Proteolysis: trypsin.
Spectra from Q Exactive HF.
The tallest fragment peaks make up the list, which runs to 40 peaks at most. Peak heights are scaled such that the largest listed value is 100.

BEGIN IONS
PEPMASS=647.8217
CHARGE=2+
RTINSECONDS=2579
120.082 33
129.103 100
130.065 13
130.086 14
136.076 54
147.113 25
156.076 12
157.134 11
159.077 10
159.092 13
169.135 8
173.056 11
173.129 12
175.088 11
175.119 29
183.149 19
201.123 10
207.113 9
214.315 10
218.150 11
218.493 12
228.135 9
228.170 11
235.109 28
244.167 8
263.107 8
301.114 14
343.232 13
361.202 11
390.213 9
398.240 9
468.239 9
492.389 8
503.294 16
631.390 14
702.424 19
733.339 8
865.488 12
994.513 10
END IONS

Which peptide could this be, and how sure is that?
1) GDQEYAKLSQR: 0.99

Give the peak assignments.
| m/z | ion |
|---|---|
| 175.119 | y1 |
| 390.213 | y3 |
| 503.294 | y4 |
| 631.390 | y5 |
| 702.424 | y6 |
| 865.488 | y7 |
| 173.056 | b2 |
| 301.114 | b3 |
| 136.076 | Imm-Y |

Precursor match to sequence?
The mass error is -1.9 ppm, as the calculated m/z is 647.8229.

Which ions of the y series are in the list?
y1, y3, y4, y5, y6 and y7.

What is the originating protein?
Probable mannosyl-oligosaccharide alpha-1,2-mannosidase 1B (mns1B, Q4WRZ5, Aspergillus fumigatus), residues 206 to 216 (shared; other genes: 2).

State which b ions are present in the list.
b2 and b3.